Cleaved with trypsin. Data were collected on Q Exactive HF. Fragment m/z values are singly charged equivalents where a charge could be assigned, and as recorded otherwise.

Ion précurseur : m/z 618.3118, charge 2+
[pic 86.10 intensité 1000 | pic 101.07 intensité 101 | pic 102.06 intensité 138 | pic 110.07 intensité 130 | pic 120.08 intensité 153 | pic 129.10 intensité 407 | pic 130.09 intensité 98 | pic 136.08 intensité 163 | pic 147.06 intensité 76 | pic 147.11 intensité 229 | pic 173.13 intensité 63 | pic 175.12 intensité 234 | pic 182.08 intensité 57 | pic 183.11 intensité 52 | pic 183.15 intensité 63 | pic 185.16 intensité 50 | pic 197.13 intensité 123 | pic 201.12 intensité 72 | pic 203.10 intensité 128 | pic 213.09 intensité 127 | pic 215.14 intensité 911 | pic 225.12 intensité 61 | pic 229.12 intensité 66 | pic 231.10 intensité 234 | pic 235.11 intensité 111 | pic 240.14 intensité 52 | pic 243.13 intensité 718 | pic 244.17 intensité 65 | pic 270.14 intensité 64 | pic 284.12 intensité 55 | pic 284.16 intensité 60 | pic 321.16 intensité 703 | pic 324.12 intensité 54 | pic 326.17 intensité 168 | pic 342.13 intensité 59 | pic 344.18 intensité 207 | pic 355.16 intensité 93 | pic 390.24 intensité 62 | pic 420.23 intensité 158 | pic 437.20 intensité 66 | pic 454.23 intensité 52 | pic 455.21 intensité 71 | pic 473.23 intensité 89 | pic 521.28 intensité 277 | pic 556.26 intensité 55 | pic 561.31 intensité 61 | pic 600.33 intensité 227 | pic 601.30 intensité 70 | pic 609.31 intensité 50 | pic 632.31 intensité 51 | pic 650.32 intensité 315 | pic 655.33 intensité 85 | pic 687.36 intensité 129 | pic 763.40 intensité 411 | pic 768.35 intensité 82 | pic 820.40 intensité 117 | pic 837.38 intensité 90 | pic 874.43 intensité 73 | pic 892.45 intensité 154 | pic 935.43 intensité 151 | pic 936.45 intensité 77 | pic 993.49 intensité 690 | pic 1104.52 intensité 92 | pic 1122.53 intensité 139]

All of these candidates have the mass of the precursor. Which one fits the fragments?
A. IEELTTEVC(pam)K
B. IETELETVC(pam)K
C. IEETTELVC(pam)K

The peptide is IETELETVC(pam)K (B). The matched b and y ions number 8 for A, 12 for B and 8 for C.

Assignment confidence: 90%
Peak assignments: 86.10 [imm. L/I], 215.14 [a2], 243.13 [b2], 321.16 [y2], 993.49 [y8], 763.40 [y6], 129.10 [y1-H2O], 650.32 [y5], 521.28 [y4], 231.10 [int(ET)], 147.11 [y1], 344.18 [b3], 326.17 [b3-H2O], 420.23 [y3], 892.45 [y7], 1122.53 [y9], 102.06 [imm. E], 203.10 [int(ET-CO)], 213.09 [int(ET-H2O)], 130.09 [y1-NH3], 1104.52 [y9-H2O], 473.23 [b4], 874.43 [y7-H2O], 201.12 [int(TV)], 455.21 [b4-H2O], 173.13 [int(TV-CO)], 225.12 [b2-H2O], 183.11 [int(TV-H2O)], 632.31 [y5-H2O], 609.31 [parent-H2O++]